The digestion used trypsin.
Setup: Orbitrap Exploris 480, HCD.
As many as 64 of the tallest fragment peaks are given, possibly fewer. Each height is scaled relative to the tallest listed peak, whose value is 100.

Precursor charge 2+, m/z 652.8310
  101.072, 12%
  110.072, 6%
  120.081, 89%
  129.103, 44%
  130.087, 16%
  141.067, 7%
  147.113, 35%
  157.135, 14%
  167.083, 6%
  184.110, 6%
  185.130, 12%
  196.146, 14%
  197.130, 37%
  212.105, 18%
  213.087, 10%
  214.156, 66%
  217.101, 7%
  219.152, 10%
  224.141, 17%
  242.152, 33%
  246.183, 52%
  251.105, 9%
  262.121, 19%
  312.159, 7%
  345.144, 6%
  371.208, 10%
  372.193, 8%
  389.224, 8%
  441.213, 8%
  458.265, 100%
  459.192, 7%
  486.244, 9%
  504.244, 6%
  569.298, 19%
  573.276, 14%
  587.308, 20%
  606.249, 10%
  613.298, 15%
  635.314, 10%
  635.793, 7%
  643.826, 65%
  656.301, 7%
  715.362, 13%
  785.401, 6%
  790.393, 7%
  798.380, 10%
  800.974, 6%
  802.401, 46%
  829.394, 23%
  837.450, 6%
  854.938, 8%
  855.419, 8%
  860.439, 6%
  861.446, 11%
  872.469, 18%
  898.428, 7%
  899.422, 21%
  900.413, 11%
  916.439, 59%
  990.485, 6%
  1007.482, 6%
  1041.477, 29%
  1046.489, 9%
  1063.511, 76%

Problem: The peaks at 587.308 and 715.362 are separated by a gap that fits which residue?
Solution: The gap equals 128.054 and corresponds to glutamine (Q), which has a residue mass of 128.059.

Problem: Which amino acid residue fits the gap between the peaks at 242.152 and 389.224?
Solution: Observed difference: 147.072. Matching residue: phenylalanine (F). Residue mass: 147.068.

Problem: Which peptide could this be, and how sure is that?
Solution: QLFNSQEPDVK
How sure: very high

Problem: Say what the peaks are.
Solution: 101.072: a1; 120.081: imm(F); 129.103: y1-H2O; 130.087: y1-NH3; 147.113: y1; 213.087: PD internal; 214.156: a2; 224.141: b2-H2O; 242.152: b2; 246.183: y2; 262.121: FN internal; 312.159: PDV internal; 345.144: SQE internal; 371.208: b3-H2O; 372.193: b3-NH3; 389.224: b3; 458.265: y4; 569.298: y5-H2O; 573.276: b5-NH3; 587.308: y5; 643.826: parent-H2O²⁺; 715.362: y6; 802.401: y7; 829.394: b7-H2O; 898.428: y8-H2O; 899.422: y8-NH3; 916.439: y8; 1041.477: b9-H2O; 1046.489: y9-NH3; 1063.511: y9